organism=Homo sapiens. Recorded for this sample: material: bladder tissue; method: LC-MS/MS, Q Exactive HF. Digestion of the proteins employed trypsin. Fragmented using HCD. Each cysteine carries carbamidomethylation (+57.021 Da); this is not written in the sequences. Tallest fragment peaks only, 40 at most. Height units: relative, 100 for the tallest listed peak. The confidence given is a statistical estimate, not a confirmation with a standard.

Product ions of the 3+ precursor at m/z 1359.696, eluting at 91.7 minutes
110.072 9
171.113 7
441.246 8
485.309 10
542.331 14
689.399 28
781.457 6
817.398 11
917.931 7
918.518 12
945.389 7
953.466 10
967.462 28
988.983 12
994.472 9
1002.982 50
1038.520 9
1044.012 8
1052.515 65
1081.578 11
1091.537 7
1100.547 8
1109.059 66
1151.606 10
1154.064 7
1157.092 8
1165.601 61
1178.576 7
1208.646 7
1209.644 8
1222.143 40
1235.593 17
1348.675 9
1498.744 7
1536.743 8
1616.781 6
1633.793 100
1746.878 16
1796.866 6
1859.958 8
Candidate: VAVNGVQLHYQQTGEGDHAVLLLPGMLGSGETDFGPQLK picked at isotope +1
ID confidence: good
Modified residues: none
Formula: C180H283N49O57S
Monoisotopic mass: 4075.0473 Da
Matched intensity: 89%
Source protein: Serine hydrolase BPHL (BPHL, Q86WA6)
Explained peaks: 110.072 Imm-H | 171.113 b2 | 441.246 b5 | 485.309 y4 | 542.331 y5 | 689.399 y6 | 781.457 b8 | 817.398 y16(2+) | 918.518 b9 | 967.462 b18(2+) | 994.472 b19-17(2+) | 1002.982 b19(2+) | 1044.012 b20-17(2+) | 1052.515 b20(2+) | 1081.578 b10 | 1091.537 y10 | 1100.547 b21-17(2+) | 1109.059 b21(2+) | 1157.092 b22-17(2+) | 1165.601 b22(2+) | 1178.576 y11 | 1209.644 b11 | 1222.143 b23(2+) | 1235.593 y12 | 1348.675 y13 | 1536.743 y15 | 1633.793 y16 | 1746.878 y17 | 1796.866 b17 | 1859.958 y18